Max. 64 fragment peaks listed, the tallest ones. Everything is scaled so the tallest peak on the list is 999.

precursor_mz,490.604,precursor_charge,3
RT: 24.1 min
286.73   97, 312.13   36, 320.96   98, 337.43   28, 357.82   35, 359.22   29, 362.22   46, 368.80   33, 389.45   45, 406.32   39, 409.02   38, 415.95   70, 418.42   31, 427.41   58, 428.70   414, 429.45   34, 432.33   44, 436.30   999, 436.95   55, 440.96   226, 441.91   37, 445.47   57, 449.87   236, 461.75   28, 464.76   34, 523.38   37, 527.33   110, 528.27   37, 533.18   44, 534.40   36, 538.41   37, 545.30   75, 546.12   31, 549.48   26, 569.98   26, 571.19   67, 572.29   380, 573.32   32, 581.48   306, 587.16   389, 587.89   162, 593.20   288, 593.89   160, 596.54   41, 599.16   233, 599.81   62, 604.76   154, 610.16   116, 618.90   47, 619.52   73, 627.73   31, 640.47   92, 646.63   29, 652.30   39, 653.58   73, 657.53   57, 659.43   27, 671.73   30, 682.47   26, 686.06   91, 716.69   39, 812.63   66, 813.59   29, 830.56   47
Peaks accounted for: 286.73 is y5++ | 320.96 is b6++ | 362.22 is y3 | 440.96 is b9-H2O++ | 449.87 is b9++ | 527.33 is b5 | 528.27 is b5 iso1 | 572.29 is y5 | 573.32 is y5 iso1 | 640.47 is b6 | 659.43 is y6 | 830.56 is y8
Ranking:
1) KSPDVINGSPISQK (prob. 99%)
Mods: none
Calculated mass: 1468.7886 Da
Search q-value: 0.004
Source protein: Complement factor H (CFH, P08603)
Location: 211-224
Protein's organism: Homo sapiens
Measured neutral mass: 1468.790 Da
Termini: one end was not made by the enzyme

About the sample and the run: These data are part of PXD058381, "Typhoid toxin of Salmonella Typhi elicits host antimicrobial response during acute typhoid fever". The sample derives from Homo sapiens. The sample: material: blood plasma, immunodepleted of 14 abundant proteins. The digest was prepared with trypsin. Instrument: LTQ Orbitrap Elite, CID. Fragment masses are of low resolution, good to about 0.5 m/z.